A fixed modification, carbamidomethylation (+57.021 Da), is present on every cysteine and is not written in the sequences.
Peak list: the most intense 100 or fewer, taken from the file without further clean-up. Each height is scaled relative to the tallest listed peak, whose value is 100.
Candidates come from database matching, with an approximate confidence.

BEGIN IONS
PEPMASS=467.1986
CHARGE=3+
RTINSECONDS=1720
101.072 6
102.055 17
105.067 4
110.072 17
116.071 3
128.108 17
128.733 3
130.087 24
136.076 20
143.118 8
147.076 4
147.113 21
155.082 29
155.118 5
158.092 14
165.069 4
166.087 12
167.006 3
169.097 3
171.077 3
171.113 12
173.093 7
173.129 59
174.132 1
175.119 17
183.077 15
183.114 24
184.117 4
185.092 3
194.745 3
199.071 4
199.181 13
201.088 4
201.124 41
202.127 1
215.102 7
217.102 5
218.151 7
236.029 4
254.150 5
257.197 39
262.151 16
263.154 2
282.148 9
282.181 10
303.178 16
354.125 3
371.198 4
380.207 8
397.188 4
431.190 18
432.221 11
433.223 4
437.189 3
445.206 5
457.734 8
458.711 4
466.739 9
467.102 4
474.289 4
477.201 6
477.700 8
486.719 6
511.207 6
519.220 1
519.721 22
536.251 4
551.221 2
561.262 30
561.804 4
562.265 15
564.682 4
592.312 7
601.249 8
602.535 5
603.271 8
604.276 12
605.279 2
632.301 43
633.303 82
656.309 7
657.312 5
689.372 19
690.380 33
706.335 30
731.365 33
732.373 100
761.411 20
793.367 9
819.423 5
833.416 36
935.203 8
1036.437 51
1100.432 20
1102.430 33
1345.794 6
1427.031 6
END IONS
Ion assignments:
| m/z | ion |
|---|---|
| 147.113 | y1 +K |
| 218.151 | y2 +A |
| 656.309 | y5 +QM(+15.99)Y |
| 793.367 | y6 +H |
| 397.188 | y6²⁺ |
| 477.201 | y7²⁺ +C |
| 1100.432 | y8 +M(+15.99) |
| 201.088 | b2 +EA |
| 130.087 | y1-NH3 |
| 201.124 | y2-NH3 |
| 592.312 | y5-CH4SO |
| 445.206 | y7-CH4SO²⁺ |
| 1036.437 | y8-CH4SO |
| 183.077 | b2-H2O |
| 282.148 | b3-H2O |
| 102.055 | a1 |
| 173.093 | a2 |
| 101.072 | imm. Q |
| 110.072 | imm. H |
| 136.076 | imm. Y |
| 202.127 | y2-NH3 M+1 |
| 657.312 | y5 M+1 |
Shortlist:
1) EAVM(+15.99)CHQM(+15.99)YAK, probability 0.99
Modified residues: oxidation on M4 and oxidation on M8; Theoretical neutral mass: 1398.5730 Da; Precursor error: +0.7 ppm; Explained intensity: 23%; Protein: Choline/carnitine acyltransferase domain-containing protein (Dmel\CG5265, Q9VEM4); Measured neutral mass: 1398.574 Da; Stretches of unproven order: E1-A2, Q7-Y9
Another precursor seems to contribute: VTVAEEGAR (2+), giving y1 175.119, y3 303.178, y4 432.221, y5 561.262, y6 632.301, y7 731.365

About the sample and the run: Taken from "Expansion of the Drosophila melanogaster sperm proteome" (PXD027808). The sample is from Drosophila melanogaster. Recorded for this sample: strain: w1118; material: sperm from seminal vesicles; time: 7 days old; medium: cornmeal medium. Proteins were digested with trypsin. Spectrometer: Q Exactive.